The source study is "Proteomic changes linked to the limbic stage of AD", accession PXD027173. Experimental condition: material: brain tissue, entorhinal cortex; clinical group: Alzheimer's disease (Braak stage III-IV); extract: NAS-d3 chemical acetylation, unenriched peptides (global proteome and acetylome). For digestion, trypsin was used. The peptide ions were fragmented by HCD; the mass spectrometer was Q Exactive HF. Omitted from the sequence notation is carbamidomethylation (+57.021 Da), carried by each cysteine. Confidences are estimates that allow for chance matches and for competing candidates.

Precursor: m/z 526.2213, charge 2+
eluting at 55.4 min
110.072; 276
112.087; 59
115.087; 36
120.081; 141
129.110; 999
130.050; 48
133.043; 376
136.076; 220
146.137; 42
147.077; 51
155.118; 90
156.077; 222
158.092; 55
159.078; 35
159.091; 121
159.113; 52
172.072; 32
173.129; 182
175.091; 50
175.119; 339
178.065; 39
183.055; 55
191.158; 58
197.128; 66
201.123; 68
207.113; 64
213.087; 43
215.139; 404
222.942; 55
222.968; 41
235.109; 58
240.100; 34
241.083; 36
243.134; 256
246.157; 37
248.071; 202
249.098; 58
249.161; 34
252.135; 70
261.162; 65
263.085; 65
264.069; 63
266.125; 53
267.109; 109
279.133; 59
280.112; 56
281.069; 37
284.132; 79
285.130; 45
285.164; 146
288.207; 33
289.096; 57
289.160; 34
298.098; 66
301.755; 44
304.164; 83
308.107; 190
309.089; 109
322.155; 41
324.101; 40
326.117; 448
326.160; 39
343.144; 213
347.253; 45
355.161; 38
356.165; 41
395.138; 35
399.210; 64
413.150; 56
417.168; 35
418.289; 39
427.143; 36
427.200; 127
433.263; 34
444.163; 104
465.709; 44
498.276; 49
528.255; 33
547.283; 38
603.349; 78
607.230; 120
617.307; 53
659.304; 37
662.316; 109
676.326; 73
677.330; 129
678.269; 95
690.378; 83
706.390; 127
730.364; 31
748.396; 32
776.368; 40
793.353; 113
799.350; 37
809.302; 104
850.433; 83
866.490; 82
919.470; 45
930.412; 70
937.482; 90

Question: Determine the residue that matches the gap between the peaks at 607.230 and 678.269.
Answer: Between the peaks lies a gap of 71.039, matching alanine (A), for which the residue mass is 71.037.

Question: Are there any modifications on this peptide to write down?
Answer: No modification to report.

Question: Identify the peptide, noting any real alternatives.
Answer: LEMAYCQH
Conf.: 99%

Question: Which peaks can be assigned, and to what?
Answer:
156.077  y1
284.132  y2
444.163  y3
607.230  y4
678.269  y5
809.302  y6
243.134  b2
266.125  y2-18
267.109  y2-17
427.143  y3-17
356.165  b3-18
427.200  b4-18
215.139  a2
395.138  internal-AYC
110.072  Imm-H
133.043  Imm-C(cam)
136.076  Imm-Y

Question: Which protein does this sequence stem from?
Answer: 2-oxoglutarate dehydrogenase complex component E1 (OGDH, Q02218), residues 210 to 217.

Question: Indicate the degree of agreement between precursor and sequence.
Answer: +1.7 ppm, based on a calculated m/z of 526.2204.

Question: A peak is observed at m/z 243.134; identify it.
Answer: The peak at m/z 243.134 is the ion b2, which here means the first 2 residues (LE), charge 1+.